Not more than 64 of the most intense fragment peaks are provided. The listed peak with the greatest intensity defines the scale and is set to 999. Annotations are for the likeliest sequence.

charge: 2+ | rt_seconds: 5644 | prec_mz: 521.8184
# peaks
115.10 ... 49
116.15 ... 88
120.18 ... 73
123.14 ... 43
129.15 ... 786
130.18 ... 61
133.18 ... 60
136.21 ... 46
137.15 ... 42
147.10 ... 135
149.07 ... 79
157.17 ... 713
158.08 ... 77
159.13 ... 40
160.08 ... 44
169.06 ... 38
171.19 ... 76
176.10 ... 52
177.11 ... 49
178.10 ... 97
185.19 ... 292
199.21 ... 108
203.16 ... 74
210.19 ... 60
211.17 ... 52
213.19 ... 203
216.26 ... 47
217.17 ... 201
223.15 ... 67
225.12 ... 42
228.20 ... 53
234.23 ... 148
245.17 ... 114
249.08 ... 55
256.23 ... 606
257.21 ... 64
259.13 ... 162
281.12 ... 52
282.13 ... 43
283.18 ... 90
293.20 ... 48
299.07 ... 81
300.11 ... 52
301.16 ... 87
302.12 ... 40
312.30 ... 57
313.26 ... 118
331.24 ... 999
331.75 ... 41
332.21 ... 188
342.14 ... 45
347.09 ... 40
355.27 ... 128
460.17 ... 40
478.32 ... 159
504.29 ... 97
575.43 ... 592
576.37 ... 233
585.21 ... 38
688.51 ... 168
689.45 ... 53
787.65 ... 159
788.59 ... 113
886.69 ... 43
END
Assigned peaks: 120.18 = immonium F; 129.15 = a1; 147.10 = y1; 157.17 = b1; 216.26 = y2-H2O; 217.17 = y2-NH3; 228.20 = a2; 234.23 = y2; 256.23 = b2; 313.26 = y3-H2O; 331.24 = y3; 355.27 = b3; 478.32 = y4; 575.43 = y5; 576.37 = y5+i; 688.51 = y6; 689.45 = y6+i; 787.65 = y7; 886.69 = y8
Assignment: [Carbamyl]-LVVLPFPSK
Estimated confidence: 90%
Close rivals: n/a
PTMs: carbamylation on the N-terminus; Calculated monoisotopic mass: 1041.6223 Da; Share of listed intensity explained: 62%; Bonds covered: 8 of 8; Observed mass: 1041.622 Da; Stretches of unproven order: none

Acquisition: The digest was prepared with trypsin. Frag. method: HCD. The fragment scans are low resolution (about ±0.5 m/z).